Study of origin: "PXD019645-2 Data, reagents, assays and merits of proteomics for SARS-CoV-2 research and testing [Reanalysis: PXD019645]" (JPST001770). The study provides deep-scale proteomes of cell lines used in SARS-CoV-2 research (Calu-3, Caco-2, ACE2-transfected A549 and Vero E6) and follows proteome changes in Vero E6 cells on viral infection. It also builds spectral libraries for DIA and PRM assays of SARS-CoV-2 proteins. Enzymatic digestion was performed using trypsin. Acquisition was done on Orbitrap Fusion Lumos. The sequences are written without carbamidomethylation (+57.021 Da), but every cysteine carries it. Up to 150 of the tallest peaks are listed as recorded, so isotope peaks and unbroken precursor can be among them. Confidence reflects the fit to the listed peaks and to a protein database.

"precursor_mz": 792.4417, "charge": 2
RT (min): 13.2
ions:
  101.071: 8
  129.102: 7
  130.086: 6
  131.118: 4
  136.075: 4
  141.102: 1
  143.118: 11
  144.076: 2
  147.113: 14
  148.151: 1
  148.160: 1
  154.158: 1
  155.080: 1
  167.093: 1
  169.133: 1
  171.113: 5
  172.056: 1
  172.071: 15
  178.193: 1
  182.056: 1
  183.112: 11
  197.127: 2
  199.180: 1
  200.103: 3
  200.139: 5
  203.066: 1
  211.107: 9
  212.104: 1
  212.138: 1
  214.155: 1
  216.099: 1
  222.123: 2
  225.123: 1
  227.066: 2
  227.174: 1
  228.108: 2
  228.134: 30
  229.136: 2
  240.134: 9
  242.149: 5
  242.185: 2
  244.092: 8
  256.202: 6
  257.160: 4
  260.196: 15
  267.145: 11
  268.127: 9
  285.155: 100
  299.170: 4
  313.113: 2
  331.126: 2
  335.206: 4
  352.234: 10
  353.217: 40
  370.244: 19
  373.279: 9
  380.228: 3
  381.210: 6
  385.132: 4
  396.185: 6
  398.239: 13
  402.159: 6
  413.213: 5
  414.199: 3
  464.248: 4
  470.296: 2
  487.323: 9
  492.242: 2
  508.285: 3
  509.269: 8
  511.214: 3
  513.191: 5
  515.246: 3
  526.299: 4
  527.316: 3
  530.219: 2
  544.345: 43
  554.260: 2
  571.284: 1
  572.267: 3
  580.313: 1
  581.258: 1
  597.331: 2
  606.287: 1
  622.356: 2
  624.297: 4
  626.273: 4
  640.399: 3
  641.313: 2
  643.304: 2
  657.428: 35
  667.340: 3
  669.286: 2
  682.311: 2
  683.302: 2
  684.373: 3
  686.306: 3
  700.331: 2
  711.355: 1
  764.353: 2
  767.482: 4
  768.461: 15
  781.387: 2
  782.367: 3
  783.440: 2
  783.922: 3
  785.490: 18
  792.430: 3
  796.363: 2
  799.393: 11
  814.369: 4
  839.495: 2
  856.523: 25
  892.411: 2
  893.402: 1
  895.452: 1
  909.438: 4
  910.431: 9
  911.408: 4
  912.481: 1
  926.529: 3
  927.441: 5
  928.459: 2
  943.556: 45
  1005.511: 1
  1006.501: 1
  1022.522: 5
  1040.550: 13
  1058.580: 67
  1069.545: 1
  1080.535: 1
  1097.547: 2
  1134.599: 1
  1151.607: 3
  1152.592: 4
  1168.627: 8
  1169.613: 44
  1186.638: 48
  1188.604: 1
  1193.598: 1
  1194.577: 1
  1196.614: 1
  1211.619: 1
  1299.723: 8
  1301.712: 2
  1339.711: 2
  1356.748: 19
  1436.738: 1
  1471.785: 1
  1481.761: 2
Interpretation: LNGLQDSAQLGNLLK (confidence 98%)
Molecular formula: C68H118N20O23
Precursor error: +0.6 ppm
Explained intensity: 77%
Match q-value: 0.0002
Measured neutral mass: 1582.869 Da
Peaks accounted for:
imm Q	101.071
y1-H2O	129.102
y1-NH3	130.086
int. GL-CO	143.118
int. NG-CO	144.076
y1	147.113
int. GL	171.113
int. NG	172.071
int. LL-CO	199.180
int. AQ	200.103
a2	200.139
int. DS	203.066
b2-NH3	211.107
int. LQ-CO	214.155
int. QD-CO	216.099
int. LL	227.174
b2	228.134
b2 isotope	229.136
int. LQ	242.149
y2-H2O	242.185
int. QD	244.092
a3	257.160
y2	260.196
b3-H2O	267.145
b3-NH3	268.127
b3	285.155
int. GLQ	299.170
int. QDS-H2O	313.113
int. QDS	331.126
a4	370.244
y3	373.279
b4-H2O	380.228
b4-NH3	381.210
b4	398.239
int. QDSA	402.159
int. NGLQ	413.213
int. GLQD	414.199
y4-NH3	470.296
y4	487.323
b5-H2O	508.285
b5-NH3	509.269
b5	526.299
y5-NH3	527.316
y5	544.345
b6-NH3	624.297
y6-NH3	640.399
y6	657.428
y7-NH3	768.461
b8-H2O	781.387
b8-NH3	782.367
parent-H2O^2+	783.440
parent-NH3^2+	783.922
y7	785.490
b8	799.393
y8-NH3	839.495
y8	856.523
b9-H2O	909.438
b9-NH3	910.431
y9-NH3	926.529
y9	943.556
b10-H2O	1022.522
y10	1058.580
b11-NH3	1080.535
b11	1097.547
y11-H2O	1168.627
y11-NH3	1169.613
y11	1186.638
b12-H2O	1193.598
b12-NH3	1194.577
y12	1299.723
y13-NH3	1339.711
y13	1356.748